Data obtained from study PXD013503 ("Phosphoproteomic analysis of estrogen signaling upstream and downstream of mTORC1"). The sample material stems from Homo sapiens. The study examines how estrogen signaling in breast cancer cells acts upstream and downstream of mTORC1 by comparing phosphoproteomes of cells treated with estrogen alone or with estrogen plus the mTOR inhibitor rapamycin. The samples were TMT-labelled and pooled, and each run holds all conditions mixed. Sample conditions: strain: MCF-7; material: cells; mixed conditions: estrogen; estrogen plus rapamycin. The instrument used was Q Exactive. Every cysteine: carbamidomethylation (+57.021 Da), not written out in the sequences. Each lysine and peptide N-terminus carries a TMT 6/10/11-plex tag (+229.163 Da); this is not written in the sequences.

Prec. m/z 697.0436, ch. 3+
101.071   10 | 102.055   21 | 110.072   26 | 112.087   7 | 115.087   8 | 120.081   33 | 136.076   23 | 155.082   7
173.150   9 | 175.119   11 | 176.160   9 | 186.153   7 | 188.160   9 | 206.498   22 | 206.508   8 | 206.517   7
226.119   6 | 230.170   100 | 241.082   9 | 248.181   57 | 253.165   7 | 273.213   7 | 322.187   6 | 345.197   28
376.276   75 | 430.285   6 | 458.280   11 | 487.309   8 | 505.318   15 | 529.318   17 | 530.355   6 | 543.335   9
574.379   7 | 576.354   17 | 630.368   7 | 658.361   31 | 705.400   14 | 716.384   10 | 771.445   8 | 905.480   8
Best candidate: DIAELRQEAEEAEK
How sure: 99%
Modifications: only the fixed ones
Elemental formula: C83[13C]8H151N21[15N]2O32
Explained intensity: 58%
Source protein: Zinc finger protein 318 (ZNF318, Q5VUA4)
Organism: Homo sapiens
Observed mass: 2088.109 Da
Stretches of unproven order: R6-E8, A9-E10
Fragment annotation: y1 = 376.276, y2 = 505.318, y2++ = 253.165, y3 = 576.354, y4 = 705.400, y6 = 905.480, y10++ = 716.384, b1 = 345.197, b2 = 458.280, b3 = 529.318, b4 = 658.361, b5 = 771.445, y2-H2O = 487.309, a2 = 430.285, a4 = 630.368, imm. Q = 101.071, imm. E = 102.055, imm. R-NH3 = 112.087, tag ion = 230.170